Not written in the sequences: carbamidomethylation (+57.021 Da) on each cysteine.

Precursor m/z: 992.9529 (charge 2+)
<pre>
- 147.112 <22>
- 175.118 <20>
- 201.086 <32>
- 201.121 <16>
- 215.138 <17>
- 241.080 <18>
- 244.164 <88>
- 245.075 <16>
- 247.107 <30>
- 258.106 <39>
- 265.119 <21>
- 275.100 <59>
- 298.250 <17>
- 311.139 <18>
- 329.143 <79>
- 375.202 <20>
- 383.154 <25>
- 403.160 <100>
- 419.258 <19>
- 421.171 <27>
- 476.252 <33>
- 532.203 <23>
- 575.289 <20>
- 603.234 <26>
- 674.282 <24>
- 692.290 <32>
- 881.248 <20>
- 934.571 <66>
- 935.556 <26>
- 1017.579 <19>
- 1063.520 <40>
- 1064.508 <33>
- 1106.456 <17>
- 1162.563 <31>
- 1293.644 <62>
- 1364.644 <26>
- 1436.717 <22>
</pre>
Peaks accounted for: {"y1": 147.112, "EA internal": 201.086, "y2": 244.164, "QE internal": 258.106, "a2": 265.119, "b2-H2O": 275.100, "QEA internal": 329.143, "y3": 375.202, "b3-H2O": 403.160, "b3": 421.171, "y4": 476.252, "b4-H2O": 532.203, "b5-H2O": 603.234, "b6-H2O": 674.282, "b6": 692.290, "y9": 1063.520, "y10": 1162.563, "y11": 1293.644, "y12": 1364.644}
Candidates:
  EYQEAAMVDMVLETMPK, 99%
Modifications: none
Formula: C85H137N19O29S3
Theoretical neutral mass: 1983.8992 Da
Precursor error: -4.0 ppm
Bonds covered: 9 of 16
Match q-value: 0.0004
Source protein: Band 7 domain-containing protein (TRIADDRAFT_21614, B3RP39)
Position in protein: 349-365
Residues whose order the peaks leave open: E1-Q3, E4-A5, D9-E13

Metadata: Sample: Trichoplax sp. H2. Sample details: material: whole animals. Proteins were proteolysed with trypsin. Spectra from Q Exactive, fragmentation method HCD.